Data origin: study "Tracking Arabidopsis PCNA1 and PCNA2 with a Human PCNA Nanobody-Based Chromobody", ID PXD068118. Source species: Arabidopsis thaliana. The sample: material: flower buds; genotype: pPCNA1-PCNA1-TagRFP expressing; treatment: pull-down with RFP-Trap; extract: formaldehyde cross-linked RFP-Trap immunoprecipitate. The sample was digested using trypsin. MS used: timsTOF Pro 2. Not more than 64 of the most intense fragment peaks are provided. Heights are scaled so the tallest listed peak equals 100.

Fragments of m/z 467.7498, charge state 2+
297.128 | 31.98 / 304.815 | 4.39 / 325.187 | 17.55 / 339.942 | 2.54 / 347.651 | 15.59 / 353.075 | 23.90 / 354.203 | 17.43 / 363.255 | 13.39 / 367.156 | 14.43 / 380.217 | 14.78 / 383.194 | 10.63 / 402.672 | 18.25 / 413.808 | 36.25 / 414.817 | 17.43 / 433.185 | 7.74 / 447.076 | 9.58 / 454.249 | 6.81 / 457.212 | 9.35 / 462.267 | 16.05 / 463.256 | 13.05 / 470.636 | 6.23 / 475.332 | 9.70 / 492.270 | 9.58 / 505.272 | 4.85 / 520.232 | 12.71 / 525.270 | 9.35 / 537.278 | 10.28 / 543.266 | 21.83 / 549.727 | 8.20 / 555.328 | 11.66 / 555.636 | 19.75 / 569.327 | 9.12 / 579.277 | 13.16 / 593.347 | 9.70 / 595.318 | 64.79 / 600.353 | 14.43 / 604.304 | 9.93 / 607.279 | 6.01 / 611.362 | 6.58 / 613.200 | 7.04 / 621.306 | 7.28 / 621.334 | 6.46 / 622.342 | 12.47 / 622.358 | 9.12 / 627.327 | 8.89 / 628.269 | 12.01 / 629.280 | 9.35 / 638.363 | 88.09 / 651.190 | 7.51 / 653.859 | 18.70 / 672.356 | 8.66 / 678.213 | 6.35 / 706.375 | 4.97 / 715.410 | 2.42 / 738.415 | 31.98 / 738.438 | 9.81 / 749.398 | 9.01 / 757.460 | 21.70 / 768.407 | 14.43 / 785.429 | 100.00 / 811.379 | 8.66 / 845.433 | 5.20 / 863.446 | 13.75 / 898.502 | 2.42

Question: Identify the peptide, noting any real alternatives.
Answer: ANKPNLFM, probable, 90%

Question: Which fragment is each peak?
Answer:
| m/z | ion |
|---|---|
| 297.128 | y2+ |
| 621.306 | y5+ |
| 749.398 | y6+ |
| 863.446 | y7+ |
| 525.270 | b5+ |
| 638.363 | b6+ |
| 785.429 | b7+ |
| 621.334 | b6-NH3+ |
| 768.407 | b7-NH3+ |
| 325.187 | internal PNL |

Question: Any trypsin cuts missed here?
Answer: Count: 0.